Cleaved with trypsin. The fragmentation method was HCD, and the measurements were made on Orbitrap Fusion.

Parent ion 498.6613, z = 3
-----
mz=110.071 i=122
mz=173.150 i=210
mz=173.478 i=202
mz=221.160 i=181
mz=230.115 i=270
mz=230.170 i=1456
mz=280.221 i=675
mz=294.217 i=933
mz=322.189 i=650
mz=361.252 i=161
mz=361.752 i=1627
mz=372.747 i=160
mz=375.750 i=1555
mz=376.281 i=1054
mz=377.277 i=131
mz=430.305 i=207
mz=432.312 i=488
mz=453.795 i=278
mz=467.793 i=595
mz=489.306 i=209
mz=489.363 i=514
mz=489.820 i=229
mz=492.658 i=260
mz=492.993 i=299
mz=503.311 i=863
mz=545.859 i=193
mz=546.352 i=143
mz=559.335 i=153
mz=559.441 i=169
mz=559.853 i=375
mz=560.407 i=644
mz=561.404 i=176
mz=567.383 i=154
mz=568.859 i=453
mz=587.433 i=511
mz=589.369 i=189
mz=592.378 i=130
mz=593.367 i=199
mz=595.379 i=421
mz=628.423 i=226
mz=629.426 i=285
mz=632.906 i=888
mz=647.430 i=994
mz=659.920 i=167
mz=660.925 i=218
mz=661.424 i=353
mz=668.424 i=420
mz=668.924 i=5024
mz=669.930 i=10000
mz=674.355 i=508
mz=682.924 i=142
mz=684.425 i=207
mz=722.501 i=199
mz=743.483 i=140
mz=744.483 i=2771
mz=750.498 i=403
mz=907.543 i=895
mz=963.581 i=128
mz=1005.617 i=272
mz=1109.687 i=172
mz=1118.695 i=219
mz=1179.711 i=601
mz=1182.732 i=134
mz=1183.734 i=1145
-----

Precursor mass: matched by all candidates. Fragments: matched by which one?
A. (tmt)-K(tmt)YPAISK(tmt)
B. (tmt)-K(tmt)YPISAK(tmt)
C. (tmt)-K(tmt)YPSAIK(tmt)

Option C.

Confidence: 0.99
Marked peaks: whole tag = 230.170, b1++ = 294.217, y5++ = 372.747, b2++ = 375.750, y1+ = 376.281, b4++ = 467.793, y2+ = 489.363, precursor-H2O+++ = 492.658, precursor-NH3+++ = 492.993, b5++ = 503.311, a1+ = 559.441, b6++ = 559.853, y3+ = 560.407, b1+ = 587.433, y4-H2O+ = 629.426, y4+ = 647.430, a2+ = 722.501, y5+ = 744.483, b2+ = 750.498, y6+ = 907.543, b5+ = 1005.617, b6+ = 1118.695